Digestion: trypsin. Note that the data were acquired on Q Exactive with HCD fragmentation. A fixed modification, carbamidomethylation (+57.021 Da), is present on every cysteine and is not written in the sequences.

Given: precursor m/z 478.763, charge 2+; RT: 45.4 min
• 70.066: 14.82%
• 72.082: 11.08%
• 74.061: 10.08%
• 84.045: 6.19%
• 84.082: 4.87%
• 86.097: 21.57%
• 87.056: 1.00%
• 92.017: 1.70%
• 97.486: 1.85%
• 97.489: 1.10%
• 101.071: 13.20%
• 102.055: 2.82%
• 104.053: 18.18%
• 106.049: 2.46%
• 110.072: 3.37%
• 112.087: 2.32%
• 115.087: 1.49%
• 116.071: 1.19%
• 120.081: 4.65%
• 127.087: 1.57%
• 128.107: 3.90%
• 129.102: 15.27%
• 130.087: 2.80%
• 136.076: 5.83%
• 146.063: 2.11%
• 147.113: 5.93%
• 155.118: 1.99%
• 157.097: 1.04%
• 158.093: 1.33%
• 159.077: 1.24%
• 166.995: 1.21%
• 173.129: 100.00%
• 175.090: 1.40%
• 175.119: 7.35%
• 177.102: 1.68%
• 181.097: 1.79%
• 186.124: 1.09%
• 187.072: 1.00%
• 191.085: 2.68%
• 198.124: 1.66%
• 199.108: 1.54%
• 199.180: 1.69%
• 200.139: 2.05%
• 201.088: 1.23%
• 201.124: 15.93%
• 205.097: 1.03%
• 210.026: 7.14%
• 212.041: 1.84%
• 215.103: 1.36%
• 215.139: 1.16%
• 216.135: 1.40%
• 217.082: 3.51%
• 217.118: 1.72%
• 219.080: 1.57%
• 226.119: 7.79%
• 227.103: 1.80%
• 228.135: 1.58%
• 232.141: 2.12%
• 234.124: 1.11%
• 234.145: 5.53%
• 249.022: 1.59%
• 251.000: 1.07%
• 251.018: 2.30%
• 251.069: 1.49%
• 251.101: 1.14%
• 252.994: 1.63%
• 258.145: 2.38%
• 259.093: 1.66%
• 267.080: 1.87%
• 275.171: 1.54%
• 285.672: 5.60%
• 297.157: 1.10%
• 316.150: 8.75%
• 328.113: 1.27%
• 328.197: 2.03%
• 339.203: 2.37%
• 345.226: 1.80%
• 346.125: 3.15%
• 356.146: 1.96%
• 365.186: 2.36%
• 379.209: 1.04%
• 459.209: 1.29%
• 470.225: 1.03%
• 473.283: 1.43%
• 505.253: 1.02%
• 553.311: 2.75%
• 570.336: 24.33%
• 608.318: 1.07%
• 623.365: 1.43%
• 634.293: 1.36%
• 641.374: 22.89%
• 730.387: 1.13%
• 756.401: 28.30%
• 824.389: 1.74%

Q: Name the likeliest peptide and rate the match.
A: TVDAPQLGR
Confidence: very strong

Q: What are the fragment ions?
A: 70.07: imm P, 72.08: imm V, 74.06: a1+, 84.05: imm Q-NH3, 86.10: imm L/I, 101.07: imm Q, 112.09: imm R-NH3, 158.09: y1-NH3+, 159.08: internal DA-CO, 173.13: a2+, 175.12: y1+, 187.07: internal DA, 198.12: internal PQ-CO, 201.12: b2+, 215.10: internal VD, 226.12: internal PQ, 232.14: y2+, 285.67: y5++, 297.16: internal APQ, 316.15: b3+, 328.20: y3-NH3+, 339.20: internal PQL, 345.23: y3+, 473.28: y4+, 553.31: y5-NH3+, 570.34: y5+, 641.37: y6+, 756.40: y7+

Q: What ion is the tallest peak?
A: The peak at m/z 173.129 comes from a2+, that is, the first 2 residues (TV), charge 1+, minus CO.

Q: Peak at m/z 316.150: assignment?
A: The signal at m/z 316.150 is annotated b3+: the first 3 residues (TVD), charge 1+.

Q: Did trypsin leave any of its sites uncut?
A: Count: 0.

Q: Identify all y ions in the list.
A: y1, y2, y3, y4, y5, y6 and y7.